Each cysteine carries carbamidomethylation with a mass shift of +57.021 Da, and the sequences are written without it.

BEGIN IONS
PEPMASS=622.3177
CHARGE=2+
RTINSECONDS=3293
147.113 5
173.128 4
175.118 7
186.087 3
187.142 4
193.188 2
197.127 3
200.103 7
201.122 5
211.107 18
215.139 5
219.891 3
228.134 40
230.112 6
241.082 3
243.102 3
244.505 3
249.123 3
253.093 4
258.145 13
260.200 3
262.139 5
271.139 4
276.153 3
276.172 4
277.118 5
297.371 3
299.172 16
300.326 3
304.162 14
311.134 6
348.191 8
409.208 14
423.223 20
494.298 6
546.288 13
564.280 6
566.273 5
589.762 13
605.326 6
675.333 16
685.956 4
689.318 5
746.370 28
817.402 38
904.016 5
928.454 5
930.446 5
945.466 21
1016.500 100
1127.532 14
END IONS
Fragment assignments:
  175.118 y(1)+ +R
  304.162 y(2)+ +E
  546.288 y(4)+ +LE
  675.333 y(5)+ +E
  746.370 y(6)+ +A
  817.402 y(7)+ +A
  409.208 y(7)++
  945.466 y(8)+ +Q
  1016.500 y(9)+ +A
  228.134 b(2)+ +VQ
  299.172 b(3)+ +A
  1127.532 y(10)-NH3+
  564.280 y(10)-NH3++
  211.107 b(2)-NH3+
  200.103 internal QA
  271.139 internal AQA
Suggested sequence: VQAQAAELEER (0.99)
Chemical formula: C51H86N16O20; Theoretical neutral mass: 1242.6204 Da; Explained intensity: 66%; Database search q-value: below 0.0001; From protein: Small ribosomal subunit protein uS5 (rpsE, Q6MJ29); Taxon: Bdellovibrio bacteriovorus; Measured neutral mass: 1242.621 Da; Residues the ladder does not order: V1-Q2, L8-E9

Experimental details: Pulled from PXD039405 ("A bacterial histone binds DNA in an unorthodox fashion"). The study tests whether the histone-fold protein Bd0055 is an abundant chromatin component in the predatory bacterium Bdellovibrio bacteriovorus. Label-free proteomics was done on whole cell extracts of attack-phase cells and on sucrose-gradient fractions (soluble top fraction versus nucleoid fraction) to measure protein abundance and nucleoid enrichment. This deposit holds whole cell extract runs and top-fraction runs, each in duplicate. Sample conditions: organism: Bdellovibrio bacteriovorus; material: cells; extract: whole cell extract; method: Q Exactive, HCD, 120 min gradient. Proteins were subjected to digestion with trypsin. The experiment used HCD for fragmentation.